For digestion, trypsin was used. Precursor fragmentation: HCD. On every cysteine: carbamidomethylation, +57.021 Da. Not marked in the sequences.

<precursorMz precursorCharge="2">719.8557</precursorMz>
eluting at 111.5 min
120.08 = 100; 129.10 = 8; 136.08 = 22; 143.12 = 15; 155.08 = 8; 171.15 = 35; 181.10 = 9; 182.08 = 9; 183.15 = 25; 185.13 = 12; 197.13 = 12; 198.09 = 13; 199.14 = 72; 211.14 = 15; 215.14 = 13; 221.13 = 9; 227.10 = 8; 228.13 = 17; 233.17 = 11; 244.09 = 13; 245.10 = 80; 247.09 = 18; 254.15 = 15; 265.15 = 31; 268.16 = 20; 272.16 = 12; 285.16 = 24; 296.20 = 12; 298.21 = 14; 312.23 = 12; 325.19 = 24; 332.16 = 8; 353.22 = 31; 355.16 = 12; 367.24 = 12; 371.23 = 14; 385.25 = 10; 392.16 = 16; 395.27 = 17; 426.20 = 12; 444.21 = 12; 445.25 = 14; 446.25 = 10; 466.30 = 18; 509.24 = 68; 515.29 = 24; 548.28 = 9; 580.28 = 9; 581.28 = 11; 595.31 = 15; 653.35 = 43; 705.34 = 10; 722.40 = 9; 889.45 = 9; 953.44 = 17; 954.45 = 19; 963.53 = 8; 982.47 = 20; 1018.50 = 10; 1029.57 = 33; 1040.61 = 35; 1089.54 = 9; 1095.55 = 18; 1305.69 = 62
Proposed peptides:
1. TTFADVVDSLENK, high, 90%
Modifications: none
Molecular formula: C62H99N15O24
Intensity explained: 11%
Cleavages seen: 3 of 12
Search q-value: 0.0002
Observed mass: 1437.697 Da
Explained peaks: 705.34 y6+, 1018.50 y9+, 1089.54 y10+, 129.10 y1-H2O+, 332.16 b3-H2O+, 120.08 imm. F